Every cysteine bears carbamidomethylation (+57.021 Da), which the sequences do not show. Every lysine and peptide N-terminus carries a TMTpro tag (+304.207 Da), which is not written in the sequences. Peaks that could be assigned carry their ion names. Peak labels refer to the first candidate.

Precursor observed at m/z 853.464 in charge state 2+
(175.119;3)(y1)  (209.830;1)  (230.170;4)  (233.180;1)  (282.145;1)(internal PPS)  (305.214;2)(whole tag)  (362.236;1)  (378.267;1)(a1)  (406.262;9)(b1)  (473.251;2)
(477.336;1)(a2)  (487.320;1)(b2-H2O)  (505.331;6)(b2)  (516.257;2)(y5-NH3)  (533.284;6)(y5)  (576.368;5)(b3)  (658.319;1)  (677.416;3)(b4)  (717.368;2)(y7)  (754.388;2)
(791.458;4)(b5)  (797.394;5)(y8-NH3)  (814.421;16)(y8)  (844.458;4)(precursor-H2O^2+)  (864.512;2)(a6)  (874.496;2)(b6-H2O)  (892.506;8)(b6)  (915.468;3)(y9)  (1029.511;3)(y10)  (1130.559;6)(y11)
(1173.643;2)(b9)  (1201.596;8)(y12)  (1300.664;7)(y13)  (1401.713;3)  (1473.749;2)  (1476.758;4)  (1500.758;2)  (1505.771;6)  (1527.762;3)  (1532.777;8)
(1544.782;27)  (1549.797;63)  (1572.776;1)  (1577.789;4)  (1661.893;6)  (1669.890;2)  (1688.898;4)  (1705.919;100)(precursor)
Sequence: TVATNTPPSPGFGR
Certainty: 99%
Elemental formula: C69[13C]7H121N19[15N]2O23 | Intensity explained: 59% | Bond coverage: 9 of 13 | Order not fixed by the main ion series: P8-S9, P10-G13

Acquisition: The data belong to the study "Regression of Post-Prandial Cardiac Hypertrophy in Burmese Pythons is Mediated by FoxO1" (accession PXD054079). Organism(s): Python bivittatus. Experimental condition: material: heart ventricle tissue; mixed: pooled feeding timepoints (TMT multiplex). Peptides were generated by digestion with trypsin. What were the spectra measured on? Q Exactive HF-X. These are deconvoluted peaks, so an ion of higher charge, the precursor included, can appear at its 1+ m/z.